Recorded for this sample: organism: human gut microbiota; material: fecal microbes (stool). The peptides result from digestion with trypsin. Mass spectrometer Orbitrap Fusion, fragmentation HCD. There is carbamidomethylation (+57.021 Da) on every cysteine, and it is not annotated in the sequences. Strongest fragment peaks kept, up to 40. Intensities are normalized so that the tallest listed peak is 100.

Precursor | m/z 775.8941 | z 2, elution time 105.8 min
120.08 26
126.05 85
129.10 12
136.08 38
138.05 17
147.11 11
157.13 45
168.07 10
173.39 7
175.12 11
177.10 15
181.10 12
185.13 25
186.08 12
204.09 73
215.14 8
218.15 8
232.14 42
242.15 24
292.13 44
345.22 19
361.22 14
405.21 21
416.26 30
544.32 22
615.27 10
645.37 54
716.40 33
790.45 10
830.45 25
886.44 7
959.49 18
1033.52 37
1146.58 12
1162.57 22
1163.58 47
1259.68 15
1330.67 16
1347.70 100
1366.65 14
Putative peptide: ALGFEN[HexNAc]ATQALGR (prob. 0.85)
Molecular formula: C66H107N19O24; Mass error: +0.0 ppm; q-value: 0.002; Precursor neutral mass: 1549.774 Da
Labelled peaks: [(120.08, "imm F"), (157.13, "a2"), (175.12, "y1"), (185.13, "b2"), (232.14, "y2"), (242.15, "b3"), (345.22, "y3"), (416.26, "y4"), (544.32, "y5"), (645.37, "y6"), (716.40, "y7"), (1033.52, "y8"), (1162.57, "y9"), (1366.65, "y11")]